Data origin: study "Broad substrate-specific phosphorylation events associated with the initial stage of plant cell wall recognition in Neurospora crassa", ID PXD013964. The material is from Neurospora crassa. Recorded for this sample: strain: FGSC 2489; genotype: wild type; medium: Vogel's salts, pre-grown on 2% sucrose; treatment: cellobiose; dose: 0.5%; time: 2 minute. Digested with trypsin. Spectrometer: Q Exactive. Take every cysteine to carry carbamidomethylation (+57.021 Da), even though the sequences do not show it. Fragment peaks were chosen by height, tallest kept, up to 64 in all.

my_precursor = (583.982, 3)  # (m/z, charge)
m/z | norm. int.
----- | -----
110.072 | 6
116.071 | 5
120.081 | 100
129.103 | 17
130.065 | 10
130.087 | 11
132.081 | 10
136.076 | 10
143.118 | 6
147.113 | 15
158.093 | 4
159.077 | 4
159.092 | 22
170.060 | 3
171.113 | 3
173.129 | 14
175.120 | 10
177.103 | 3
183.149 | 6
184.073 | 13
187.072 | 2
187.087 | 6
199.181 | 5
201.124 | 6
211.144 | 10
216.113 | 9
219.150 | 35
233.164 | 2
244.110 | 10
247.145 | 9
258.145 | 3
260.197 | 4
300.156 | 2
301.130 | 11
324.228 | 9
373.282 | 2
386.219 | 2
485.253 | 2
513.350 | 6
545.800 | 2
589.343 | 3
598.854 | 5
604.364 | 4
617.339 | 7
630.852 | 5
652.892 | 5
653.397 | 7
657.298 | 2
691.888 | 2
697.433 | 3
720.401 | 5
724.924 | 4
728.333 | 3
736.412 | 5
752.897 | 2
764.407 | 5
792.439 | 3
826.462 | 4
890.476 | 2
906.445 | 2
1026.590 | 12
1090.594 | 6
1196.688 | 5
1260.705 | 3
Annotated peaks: imm. F at 120.081, y1-H2O at 129.103, y1-NH3 at 130.087, internal-GL-CO at 143.118, y1 at 147.113, imm. W at 159.092, internal-GL at 171.113, internal-LS-CO at 173.129, internal-LS at 201.124, internal-GW-CO at 216.113, a2 at 219.150, internal-GW at 244.110, b2 at 247.145, internal-GLS at 258.145, y2 at 260.197, internal-GWG at 301.130, y9++ at 545.800, y11-CH4SO++ at 598.854, y11++ at 630.852, y6-CH4SO at 697.433, y7 at 890.476, y9-CH4SO at 1026.590, y9 at 1090.594, y11 at 1260.705
Sequences that fit:
* VFGWGLSLERPTM[+15.9949]IK, 90%
Mods: oxidation on M13
Formula: C81H128N20O21S
Monoisotopic mass: 1748.9284 Da
Cleavages seen: 6 of 14
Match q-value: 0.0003
Source protein: Phenylalanine--tRNA ligase alpha subunit (NCU05095, Q1K5N8)